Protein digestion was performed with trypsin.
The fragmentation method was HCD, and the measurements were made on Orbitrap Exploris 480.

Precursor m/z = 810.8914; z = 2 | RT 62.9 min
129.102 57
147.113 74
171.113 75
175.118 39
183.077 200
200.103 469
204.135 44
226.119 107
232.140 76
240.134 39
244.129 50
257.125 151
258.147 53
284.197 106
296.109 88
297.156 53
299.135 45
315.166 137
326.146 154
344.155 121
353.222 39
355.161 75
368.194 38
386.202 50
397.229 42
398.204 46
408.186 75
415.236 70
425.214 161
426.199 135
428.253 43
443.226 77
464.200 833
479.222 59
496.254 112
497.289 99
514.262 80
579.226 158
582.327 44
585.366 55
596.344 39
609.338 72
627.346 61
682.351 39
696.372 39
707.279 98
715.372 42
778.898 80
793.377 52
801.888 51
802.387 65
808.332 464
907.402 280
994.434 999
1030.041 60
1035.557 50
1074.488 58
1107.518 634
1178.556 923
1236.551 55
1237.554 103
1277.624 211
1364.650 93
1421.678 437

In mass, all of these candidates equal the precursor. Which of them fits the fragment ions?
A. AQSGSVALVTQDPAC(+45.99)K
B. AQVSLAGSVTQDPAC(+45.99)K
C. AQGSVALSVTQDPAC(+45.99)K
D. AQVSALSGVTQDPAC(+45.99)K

Which one? C, AQGSVALSVTQDPAC(+45.99)K.

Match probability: 99%
Peak identities:
ion	m/z
y9	994.434
y11	1178.556
y4	464.200
y10	1107.518
b2	200.103
y7	808.332
y14	1421.678
y8	907.402
y12	1277.624
b2-NH3	183.077
b5-H2O	425.214
y5	579.226
b4-H2O	326.146
b3	257.125
int(GSVA)	315.166
b5-NH3	426.199
b4	344.155
b6-H2O	496.254
int(GSV-H2O)	226.119
int(VAL)	284.197
y6	707.279
y13	1364.650
y2	296.109
b6	514.262
b5	443.226
int(VA)	171.113
y1	147.113
b7-H2O	609.338
precursor-H2O²⁺ isotope	802.387
b7	627.346
y1-H2O	129.102
int(SVA)	258.147
precursor-H2O²⁺	801.888
int(GSV)	244.129
int(SVA-H2O)	240.134
b8-H2O	696.372